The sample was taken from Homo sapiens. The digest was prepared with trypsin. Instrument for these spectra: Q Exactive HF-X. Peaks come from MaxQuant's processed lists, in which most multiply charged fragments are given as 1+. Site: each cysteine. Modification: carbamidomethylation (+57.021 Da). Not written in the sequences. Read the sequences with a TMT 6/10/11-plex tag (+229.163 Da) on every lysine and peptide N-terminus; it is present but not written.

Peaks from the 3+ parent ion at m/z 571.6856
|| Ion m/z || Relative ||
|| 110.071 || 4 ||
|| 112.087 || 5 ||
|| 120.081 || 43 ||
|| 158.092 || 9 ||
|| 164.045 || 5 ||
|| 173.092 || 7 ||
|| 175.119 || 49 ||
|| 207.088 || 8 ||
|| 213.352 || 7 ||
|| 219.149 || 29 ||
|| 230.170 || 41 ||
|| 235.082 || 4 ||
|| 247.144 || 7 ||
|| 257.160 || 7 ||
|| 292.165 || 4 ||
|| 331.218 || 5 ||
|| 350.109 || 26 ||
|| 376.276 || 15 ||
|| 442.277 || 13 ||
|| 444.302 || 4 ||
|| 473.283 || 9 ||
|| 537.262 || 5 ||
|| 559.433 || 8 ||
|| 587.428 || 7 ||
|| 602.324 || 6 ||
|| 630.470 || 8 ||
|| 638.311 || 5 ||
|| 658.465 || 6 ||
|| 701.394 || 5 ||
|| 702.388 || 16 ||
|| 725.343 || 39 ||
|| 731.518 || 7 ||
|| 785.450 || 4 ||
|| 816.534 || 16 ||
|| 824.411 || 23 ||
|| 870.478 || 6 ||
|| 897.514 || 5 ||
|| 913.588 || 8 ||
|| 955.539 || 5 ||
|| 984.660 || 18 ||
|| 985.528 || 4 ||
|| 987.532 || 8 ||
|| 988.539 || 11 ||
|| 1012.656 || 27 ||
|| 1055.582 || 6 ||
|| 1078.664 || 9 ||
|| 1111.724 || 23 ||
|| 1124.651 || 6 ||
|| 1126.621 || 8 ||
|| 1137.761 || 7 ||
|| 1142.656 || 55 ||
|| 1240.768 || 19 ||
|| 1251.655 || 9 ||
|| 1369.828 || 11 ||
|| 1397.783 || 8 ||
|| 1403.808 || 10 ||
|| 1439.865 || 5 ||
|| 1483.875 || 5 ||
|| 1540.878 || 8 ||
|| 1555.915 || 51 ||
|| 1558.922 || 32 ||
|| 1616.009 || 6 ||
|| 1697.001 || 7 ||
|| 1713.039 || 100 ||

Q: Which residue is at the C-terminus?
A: R, that is, arginine.

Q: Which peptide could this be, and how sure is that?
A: KATGPVVEQAVR
Confidence: 99%

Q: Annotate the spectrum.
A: {"175.119": "y1", "473.283": "y4", "602.324": "y5", "701.394": "y6", "897.514": "y8", "1055.582": "y10", "1126.621": "y11", "587.428": "b1", "658.465": "b2", "816.534": "b4", "913.588": "b5", "1012.656": "b6", "1111.724": "b7", "1240.768": "b8", "1439.865": "b10", "158.092": "y1-NH3", "257.160": "y2-NH3", "559.433": "a1", "630.470": "a2", "731.518": "a3", "984.660": "a6", "1713.039": "parent", "112.087": "imm. R-NH3", "230.170": "cleaved tag"}